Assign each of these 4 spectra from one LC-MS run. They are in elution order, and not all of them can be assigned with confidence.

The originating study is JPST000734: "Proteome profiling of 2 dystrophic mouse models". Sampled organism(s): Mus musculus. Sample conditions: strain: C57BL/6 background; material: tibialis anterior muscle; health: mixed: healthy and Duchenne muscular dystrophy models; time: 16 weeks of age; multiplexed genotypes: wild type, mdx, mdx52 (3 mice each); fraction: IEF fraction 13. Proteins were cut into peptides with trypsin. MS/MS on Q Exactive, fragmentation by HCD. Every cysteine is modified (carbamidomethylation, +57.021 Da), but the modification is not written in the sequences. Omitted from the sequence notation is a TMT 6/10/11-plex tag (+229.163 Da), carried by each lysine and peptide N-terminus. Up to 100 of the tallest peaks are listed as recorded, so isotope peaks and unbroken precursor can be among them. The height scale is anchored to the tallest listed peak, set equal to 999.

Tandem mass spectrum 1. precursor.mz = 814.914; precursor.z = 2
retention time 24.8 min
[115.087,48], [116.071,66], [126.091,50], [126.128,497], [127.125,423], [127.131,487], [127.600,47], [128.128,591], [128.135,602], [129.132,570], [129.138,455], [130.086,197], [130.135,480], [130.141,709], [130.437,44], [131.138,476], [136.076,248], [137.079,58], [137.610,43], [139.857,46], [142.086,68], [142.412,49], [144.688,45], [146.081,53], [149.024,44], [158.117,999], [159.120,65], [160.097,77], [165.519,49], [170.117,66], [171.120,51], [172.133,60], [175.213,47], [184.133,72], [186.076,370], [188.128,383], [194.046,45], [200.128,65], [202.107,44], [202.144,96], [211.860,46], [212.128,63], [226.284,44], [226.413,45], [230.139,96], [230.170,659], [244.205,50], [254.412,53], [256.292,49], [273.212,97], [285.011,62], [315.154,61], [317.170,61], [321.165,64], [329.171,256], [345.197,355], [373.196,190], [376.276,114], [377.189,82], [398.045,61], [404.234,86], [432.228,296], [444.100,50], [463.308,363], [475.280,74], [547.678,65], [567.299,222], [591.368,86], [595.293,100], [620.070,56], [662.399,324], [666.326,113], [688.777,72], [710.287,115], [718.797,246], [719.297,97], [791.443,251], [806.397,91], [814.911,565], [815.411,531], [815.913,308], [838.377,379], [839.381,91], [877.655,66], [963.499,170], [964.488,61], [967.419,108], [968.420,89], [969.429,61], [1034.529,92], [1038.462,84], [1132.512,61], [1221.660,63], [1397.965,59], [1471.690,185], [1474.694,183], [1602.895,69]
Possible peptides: {"DSYAGDEAQSK": 0.75}
Peak identities:
- 126.13: reporter
- 127.13: reporter
- 127.13: reporter
- 128.13: reporter
- 128.14: reporter
- 129.13: reporter
- 129.14: reporter
- 130.14: reporter
- 130.14: reporter
- 131.14: reporter
- 136.08: Y immonium
- 137.08: Y immonium 13C
- 230.17: intact tag
- 345.20: b1
- 376.28: y1
- 404.23: a2
- 432.23: b2
- 463.31: y2
- 567.30: a3
- 591.37: y3
- 595.29: b3
- 662.40: y4
- 666.33: b4
- 791.44: y5
- 806.40: prec-NH3++
- 814.91: prec++
- 815.41: prec++ 13C
- 815.91: prec++ 13C2
- 838.38: b6
- 839.38: b6 13C
- 963.50: y7
- 967.42: b7
- 968.42: b7 13C
- 969.43: b7 13C2
- 1034.53: y8
- 1038.46: b8

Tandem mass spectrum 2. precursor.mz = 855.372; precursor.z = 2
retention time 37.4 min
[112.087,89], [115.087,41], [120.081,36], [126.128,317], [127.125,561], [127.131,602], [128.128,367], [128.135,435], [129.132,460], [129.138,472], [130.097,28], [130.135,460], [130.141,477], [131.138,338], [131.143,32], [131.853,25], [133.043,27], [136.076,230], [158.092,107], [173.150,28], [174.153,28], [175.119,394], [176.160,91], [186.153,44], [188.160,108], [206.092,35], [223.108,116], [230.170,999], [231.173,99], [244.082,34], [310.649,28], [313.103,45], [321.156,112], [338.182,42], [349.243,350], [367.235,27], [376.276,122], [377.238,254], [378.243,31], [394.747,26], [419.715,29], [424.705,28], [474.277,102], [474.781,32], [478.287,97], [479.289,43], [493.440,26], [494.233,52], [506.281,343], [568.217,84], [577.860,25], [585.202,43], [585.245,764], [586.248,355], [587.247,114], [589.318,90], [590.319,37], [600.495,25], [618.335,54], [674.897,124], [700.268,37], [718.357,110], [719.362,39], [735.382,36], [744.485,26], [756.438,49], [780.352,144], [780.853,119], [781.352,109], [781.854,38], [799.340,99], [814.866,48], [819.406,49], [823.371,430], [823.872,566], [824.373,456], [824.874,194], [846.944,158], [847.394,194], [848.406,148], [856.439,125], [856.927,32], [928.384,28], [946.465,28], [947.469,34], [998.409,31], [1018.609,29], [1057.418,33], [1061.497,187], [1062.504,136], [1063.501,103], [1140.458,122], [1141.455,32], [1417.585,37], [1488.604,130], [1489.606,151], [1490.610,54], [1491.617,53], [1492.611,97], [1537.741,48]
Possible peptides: {"FEM(+15.99)EEVN(+0.98)CSYR": 0.99}
Molecular formula: C69[13C]4H109N16[15N]O26S2
Backbone bonds with an ion: 9 of 10
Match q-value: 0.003
Organism: Mus musculus
Peak identities:
- 112.09: R-NH3 immonium
- 120.08: F immonium
- 126.13: reporter
- 127.13: reporter
- 127.13: reporter
- 128.13: reporter
- 128.14: reporter
- 129.13: reporter
- 129.14: reporter
- 130.14: reporter
- 130.14: reporter
- 131.14: reporter
- 131.14: reporter
- 133.04: C(cam) immonium
- 136.08: Y immonium
- 158.09: y1-NH3
- 175.12: y1
- 230.17: intact tag
- 231.17: intact tag 13C
- 321.16: y2-NH3
- 338.18: y2
- 349.24: a1
- 377.24: b1
- 378.24: b1 13C
- 478.29: a2
- 479.29: a2 13C
- 506.28: b2
- 568.22: y4-NH3
- 585.25: y4
- 586.25: y4 13C
- 587.25: y4 13C2
- 589.32: b3-CH4SO
- 590.32: b3-CH4SO 13C
- 700.27: y5
- 718.36: b4-CH4SO
- 719.36: b4-CH4SO 13C
- 799.34: y6
- 823.37: prec-CH4SO++
- 823.87: prec-CH4SO++ 13C
- 824.37: prec-CH4SO++ 13C2
- 824.87: prec-CH4SO++ 13C3
- 928.38: y7
- 1057.42: y8
- 1061.50: b7-CH4SO
- 1062.50: b7-CH4SO 13C
- 1063.50: b7-CH4SO 13C2
- 1140.46: y9-CH4SO
- 1141.46: y9-CH4SO 13C

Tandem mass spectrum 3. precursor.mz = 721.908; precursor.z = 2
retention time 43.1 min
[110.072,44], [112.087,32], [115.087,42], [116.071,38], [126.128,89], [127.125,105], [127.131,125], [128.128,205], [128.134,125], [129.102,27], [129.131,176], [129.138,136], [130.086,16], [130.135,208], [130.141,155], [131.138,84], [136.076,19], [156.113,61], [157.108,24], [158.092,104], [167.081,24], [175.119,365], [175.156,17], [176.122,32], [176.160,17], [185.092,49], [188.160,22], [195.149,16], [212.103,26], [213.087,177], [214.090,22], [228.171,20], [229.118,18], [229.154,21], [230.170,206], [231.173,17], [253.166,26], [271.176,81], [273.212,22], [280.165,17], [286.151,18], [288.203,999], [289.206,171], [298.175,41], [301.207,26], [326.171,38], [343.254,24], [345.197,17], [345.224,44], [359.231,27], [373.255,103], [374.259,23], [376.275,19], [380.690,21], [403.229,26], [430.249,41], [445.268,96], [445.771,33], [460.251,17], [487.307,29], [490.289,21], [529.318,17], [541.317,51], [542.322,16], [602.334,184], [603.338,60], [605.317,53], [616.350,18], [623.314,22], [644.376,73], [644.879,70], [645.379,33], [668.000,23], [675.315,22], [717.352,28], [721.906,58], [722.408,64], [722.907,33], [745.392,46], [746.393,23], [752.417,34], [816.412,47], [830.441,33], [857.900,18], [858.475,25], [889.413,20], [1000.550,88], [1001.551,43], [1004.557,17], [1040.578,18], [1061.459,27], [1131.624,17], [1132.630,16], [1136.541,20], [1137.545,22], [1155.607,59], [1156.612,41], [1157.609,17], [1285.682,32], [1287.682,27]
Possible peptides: {"AEVSELPN(+0.98)VVR": 0.85, "AEVSELPNVVR isolated at M+1": 0.10}
Either deamidation, or the instrument picked a heavier isotope.
Molecular formula: C60[13C]4H108N15[15N]O21
Backbone bonds with an ion: 8 of 10
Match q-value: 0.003
Organism: Mus musculus
Peak identities for the leading candidate:
- 112.09: R-NH3 immonium
- 126.13: reporter
- 127.13: reporter
- 127.13: reporter
- 128.13: reporter
- 128.13: reporter
- 129.13: reporter
- 129.14: reporter
- 130.14: reporter
- 130.14: reporter
- 131.14: reporter
- 157.11: y1-H2O
- 158.09: y1-NH3
- 175.12: y1
- 176.12: y1 13C
- 230.17: intact tag
- 231.17: intact tag 13C
- 273.21: a1
- 301.21: b1
- 373.26: y3
- 374.26: y3 13C
- 430.25: b2
- 529.32: b3
- 616.35: b4
- 721.91: prec++
- 722.41: prec++ 13C
- 722.91: prec++ 13C2
- 745.39: b5
- 746.39: b5 13C
- 858.48: b6

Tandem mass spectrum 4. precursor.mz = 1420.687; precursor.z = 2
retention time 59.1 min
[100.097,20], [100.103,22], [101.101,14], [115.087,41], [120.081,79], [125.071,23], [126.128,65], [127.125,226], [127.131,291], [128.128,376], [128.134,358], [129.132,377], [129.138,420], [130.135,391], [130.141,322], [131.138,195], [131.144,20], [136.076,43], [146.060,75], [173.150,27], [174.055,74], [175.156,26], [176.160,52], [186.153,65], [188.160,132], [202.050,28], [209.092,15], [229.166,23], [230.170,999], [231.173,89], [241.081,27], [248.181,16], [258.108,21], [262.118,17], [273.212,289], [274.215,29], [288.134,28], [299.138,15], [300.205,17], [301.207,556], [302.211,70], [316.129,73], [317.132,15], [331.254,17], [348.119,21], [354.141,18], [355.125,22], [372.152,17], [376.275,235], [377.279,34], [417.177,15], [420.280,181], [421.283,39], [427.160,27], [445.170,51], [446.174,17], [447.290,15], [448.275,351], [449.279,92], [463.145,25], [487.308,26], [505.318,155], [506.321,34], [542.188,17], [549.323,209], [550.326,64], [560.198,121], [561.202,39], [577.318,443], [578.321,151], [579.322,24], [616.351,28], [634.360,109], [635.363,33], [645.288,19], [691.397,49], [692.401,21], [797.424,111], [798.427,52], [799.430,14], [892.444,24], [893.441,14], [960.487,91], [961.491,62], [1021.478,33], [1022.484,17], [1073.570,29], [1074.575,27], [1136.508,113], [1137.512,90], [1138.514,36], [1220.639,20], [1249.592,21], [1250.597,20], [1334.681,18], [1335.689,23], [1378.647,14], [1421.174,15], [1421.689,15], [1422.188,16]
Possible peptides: {"AFEPW(+31.99)EDIQENFLYYEEK": 0.90}
Molecular formula: C127[13C]8H188N24[15N]2O41
Backbone bonds with an ion: 15 of 17
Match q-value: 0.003
Organism: Mus musculus
Peak identities:
- 120.08: F immonium
- 126.13: reporter
- 127.13: reporter
- 127.13: reporter
- 128.13: reporter
- 128.13: reporter
- 129.13: reporter
- 129.14: reporter
- 130.14: reporter
- 130.14: reporter
- 131.14: reporter
- 131.14: reporter
- 136.08: Y immonium
- 230.17: intact tag
- 231.17: intact tag 13C
- 258.11: internal-QE
- 262.12: internal-NF
- 273.21: a1
- 274.22: a1 13C
- 288.13: internal-PW(+31.99)-CO
- 301.21: b1
- 302.21: b1 13C
- 316.13: internal-PW(+31.99)
- 317.13: internal-PW(+31.99) 13C
- 348.12: internal-W(+31.99)E
- 354.14: internal-QEN-H2O
- 372.15: internal-QEN
- 376.28: y1
- 377.28: y1 13C
- 420.28: a2
- 421.28: a2 13C
- 427.16: internal-EPW(+31.99)-H2O
- 445.17: internal-EPW(+31.99)
- 446.17: internal-EPW(+31.99) 13C
- 448.28: b2
- 449.28: b2 13C
- 463.15: internal-W(+31.99)ED
- 487.31: y2-H2O
- 505.32: y2
- 506.32: y2 13C
- 549.32: a3
- 550.33: a3 13C
- 560.20: internal-PW(+31.99)ED
- 561.20: internal-PW(+31.99)ED 13C
- 577.32: b3
- 578.32: b3 13C
- 579.32: b3 13C2
- 616.35: y3-H2O
- 634.36: y3
- 635.36: y3 13C
- 797.42: y4
- 798.43: y4 13C
- 799.43: y4 13C2
- 892.44: b5
- 893.44: b5 13C
- 960.49: y5
- 961.49: y5 13C
- 1021.48: b6
- 1022.48: b6 13C
- 1073.57: y6
- 1074.58: y6 13C
- 1136.51: b7
- 1137.51: b7 13C
- 1138.51: b7 13C2
- 1220.64: y7
- 1249.59: b8
- 1250.60: b8 13C
- 1334.68: y8
- 1335.69: y8 13C